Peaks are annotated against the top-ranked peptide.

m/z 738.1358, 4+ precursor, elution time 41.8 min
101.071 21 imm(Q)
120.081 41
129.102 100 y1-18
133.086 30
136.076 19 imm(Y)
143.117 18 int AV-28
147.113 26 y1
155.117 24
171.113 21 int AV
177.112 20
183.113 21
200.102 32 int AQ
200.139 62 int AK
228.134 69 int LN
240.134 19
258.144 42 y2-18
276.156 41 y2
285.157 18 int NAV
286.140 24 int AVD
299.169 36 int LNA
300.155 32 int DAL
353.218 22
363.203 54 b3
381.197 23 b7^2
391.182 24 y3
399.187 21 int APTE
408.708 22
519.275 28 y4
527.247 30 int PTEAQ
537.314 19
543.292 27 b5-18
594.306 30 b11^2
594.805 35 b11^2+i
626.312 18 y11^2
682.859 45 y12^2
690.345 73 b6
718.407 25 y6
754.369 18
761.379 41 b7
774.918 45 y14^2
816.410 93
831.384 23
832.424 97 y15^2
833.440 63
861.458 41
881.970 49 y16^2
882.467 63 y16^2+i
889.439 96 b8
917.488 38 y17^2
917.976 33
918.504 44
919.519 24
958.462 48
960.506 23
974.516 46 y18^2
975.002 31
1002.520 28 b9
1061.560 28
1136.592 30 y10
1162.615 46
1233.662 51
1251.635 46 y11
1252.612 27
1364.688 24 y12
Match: KYAPTEAQLNAVDALIDSMSLAKKDEK [very high]
Modified residues: none
Calculated monoisotopic mass: 2948.5165 Da
Error: -0.8 ppm
Taxon: Homo sapiens
Order taken from the database: K1-A3, P4-E6, A14-L15, S18-L21, A22-K23

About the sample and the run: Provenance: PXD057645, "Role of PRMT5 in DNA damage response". The sample was obtained from Homo sapiens. The study examines PRMT5, a symmetric arginine dimethyltransferase, and its interacting nuclear and mitochondrial proteins in human cells, and evaluates arginine methylation of these partners. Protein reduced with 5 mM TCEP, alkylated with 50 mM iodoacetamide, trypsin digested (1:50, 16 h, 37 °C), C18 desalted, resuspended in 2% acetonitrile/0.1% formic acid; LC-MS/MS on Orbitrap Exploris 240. The sample: treatment: untreated. Protein cleavage by trypsin. Instrument: Orbitrap Exploris 240 (fragmentation by HCD).